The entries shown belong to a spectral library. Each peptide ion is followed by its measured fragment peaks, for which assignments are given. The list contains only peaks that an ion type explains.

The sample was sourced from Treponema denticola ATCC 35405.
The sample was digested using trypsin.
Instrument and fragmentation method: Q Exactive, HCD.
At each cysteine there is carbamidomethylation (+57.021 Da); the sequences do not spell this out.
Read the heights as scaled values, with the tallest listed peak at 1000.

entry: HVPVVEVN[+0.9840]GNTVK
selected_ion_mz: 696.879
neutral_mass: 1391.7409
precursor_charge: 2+
mz_values: [129.102,130.087,147.113,169.134,197.129,209.140,229.119,237.135,246.182,273.120,296.197,347.229,388.146,425.240,461.272,518.295,524.310,633.322,639.336,732.392,843.419,861.426,960.502,1059.573,1138.616,1139.596,1156.622]
intensity_values: [61,30,54,103,110,1000,27,481,20,22,53,15,20,120,16,160,45,166,22,63,22,55,58,15,26,26,183]
label: ["y1-H2O","y1-NH3","y1","internal VP-CO","internal VP","a2","internal VE","b2","y2","internal GNT","internal VPV","y3","internal N[+0.9840]GNT","internal PVVE","y4","y5","internal PVVEV","y6","internal PVVEVN[+0.9840]","y7","y8-H2O","y8","y9","y10","y11-H2O","y11-NH3","y11"]
How sure: 99%

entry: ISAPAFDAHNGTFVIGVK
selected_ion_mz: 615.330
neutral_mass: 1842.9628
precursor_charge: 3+
mz_values: [120.081,129.102,130.086,131.082,141.102,147.113,159.077,169.098,173.129,183.113,201.124,209.106,238.119,240.135,246.182,252.109,254.150,256.130,263.104,303.203,316.166,334.141,416.288,431.193,502.229,515.354,536.303,639.292,656.312,662.423,702.871,738.393,786.914,820.496,934.540,1071.597,1142.628,1257.657]
intensity_values: [570,605,352,98,438,603,58,551,371,1000,263,105,56,95,152,60,229,80,53,459,98,93,280,281,109,74,98,117,71,72,85,77,104,153,225,120,75,58]
label: ["immonium F","y1-H2O","y1-NH3","internal SA-CO","internal AP-CO","y1","internal SA","internal AP","a2","b2-H2O","b2","internal AH","internal SAP-H2O","internal APA","y2","internal HN","b3-H2O","internal SAP","internal FD","y3","internal PAF","internal AFD","y4","internal PAFD","internal PAFDA","y5","y10 2+","internal PAFDAH","b13-H2O 2+","y6","y13 2+","y14 2+","y15 2+","y8","y9","y10","y11","y12"]
How sure: 99%